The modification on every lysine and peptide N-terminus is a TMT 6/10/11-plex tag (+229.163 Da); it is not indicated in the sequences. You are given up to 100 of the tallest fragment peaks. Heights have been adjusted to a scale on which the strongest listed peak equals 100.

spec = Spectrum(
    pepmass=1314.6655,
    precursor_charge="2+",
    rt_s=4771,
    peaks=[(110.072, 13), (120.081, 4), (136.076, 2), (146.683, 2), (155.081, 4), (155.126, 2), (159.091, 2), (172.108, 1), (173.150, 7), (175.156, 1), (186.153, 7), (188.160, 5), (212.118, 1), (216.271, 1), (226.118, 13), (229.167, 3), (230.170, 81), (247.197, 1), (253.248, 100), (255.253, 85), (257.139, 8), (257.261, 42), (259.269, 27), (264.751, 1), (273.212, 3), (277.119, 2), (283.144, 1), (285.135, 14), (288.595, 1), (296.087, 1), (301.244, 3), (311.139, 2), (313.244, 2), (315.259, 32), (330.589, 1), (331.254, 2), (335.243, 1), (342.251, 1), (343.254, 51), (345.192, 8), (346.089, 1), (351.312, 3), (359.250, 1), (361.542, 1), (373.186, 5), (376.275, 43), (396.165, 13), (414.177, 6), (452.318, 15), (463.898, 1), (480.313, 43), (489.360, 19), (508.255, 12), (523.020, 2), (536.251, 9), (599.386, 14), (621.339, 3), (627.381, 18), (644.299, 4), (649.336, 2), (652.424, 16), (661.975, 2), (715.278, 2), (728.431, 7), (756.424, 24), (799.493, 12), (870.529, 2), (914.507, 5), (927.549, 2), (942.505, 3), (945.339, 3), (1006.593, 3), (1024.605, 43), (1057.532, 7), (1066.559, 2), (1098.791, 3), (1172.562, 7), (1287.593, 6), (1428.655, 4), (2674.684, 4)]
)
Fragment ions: 376.275 = y1 +K, 489.360 = y2 +I, 652.424 = y3 +Y, 799.493 = y4 +F, 870.529 = y5 +A, 927.549 = y6 +G, 1024.605 = y7 +P, 343.254 = b1 +I, 480.313 = b2 +H, 627.381 = b3 +F, 756.424 = b4 +E, 942.505 = b5 +W, 1057.532 = b6 +D, 1172.562 = b7 +D, 1287.593 = b8 +D, 359.250 = y1-NH3, 315.259 = a1, 452.318 = a2, 599.386 = a3, 728.431 = a4, 914.507 = a5, 155.081 = int(PG), 226.118 = int(PGA), 257.139 = int(HF-CO), 277.119 = int(FE), 283.144 = int(FY-CO), 285.135 = int(HF), 311.139 = int(FY), 346.089 = int(DDD), 373.186 = int(PGAF), 396.165 = int(HFE-H2O), 414.177 = int(HFE), 536.251 = int(PGAFY), 649.336 = int(PGAFYI), 110.072 = imm. H, 120.081 = imm. F, 136.076 = imm. Y, 159.091 = imm. W, 230.170 = tag ion
Top candidate: IHFEWDDDM[Oxidation]GIPGAFYIK
Conf.: confident, 99%
Other contenders: nothing close
Calculated mass: 2627.3136 Da
Precursor error: +1.1 ppm
Matched intensity: 61%
Backbone bonds with an ion: 15 of 17
Measured neutral mass: 2627.316 Da

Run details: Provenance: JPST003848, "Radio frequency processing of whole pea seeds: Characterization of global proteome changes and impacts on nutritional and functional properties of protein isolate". Organism of origin: Lathyrus oleraceus subsp. oleraceus. Proteins were subjected to digestion with trypsin. Instrument of acquisition: Q Exactive.